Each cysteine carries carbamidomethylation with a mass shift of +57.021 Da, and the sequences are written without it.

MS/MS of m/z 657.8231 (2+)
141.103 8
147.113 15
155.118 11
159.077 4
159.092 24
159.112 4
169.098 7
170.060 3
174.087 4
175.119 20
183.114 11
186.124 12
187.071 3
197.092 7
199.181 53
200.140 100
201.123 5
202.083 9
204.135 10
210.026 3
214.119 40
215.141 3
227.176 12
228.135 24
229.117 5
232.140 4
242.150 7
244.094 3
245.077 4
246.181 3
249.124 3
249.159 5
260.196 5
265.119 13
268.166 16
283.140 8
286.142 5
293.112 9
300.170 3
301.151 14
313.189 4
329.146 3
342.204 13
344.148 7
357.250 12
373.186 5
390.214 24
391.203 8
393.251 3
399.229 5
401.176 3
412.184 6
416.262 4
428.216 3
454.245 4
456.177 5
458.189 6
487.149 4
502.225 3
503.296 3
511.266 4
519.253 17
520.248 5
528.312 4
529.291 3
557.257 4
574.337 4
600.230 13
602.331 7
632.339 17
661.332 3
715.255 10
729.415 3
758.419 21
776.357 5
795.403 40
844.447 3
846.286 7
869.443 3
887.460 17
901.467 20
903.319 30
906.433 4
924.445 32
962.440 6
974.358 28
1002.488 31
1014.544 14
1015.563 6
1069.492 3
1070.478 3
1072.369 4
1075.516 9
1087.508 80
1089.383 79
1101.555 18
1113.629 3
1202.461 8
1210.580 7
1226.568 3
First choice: NIYEYITNER (99%)
Modified residues: none
Calculated monoisotopic mass: 1313.6252 Da
Precursor mass error: +4.9 ppm
Share of listed intensity explained: 30%
Precursor neutral mass: 1313.632 Da
Identified fragments: 175.119 (y1) | 200.140 (a2) | 228.135 (b2) | 373.186 (b3-H2O) | 391.203 (b3) | 401.176 (y3-NH3) | 456.177 (internal YEY) | 519.253 (y4) | 632.339 (y5) | 795.403 (y6) | 906.433 (y7-H2O) | 924.445 (y7) | 1069.492 (y8-H2O) | 1070.478 (y8-NH3) | 1087.508 (y8)
Probable second peptide in the scan: VNVDEVGGEALGR, charge 2, m/z 657.84; its peaks: 214.119 (b2) | 232.140 (y2) | 313.189 (b3) | 416.262 (y4) | 428.216 (b4) | 557.257 (b5) | 602.331 (y6) | 758.419 (y8) | 887.460 (y9) | 1002.488 (y10) | 1101.555 (y11)

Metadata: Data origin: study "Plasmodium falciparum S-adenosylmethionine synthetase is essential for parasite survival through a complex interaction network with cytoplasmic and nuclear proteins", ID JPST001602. The sample: organism: Plasmodium falciparum; strain: NF54; extract: streptavidin pull-down of biotinylated proteins; method: nanoLC-MS/MS Orbitrap Exploris 480 DDA positive mode. Enzyme used for proteolysis: trypsin. MS/MS fragmentation: HCD.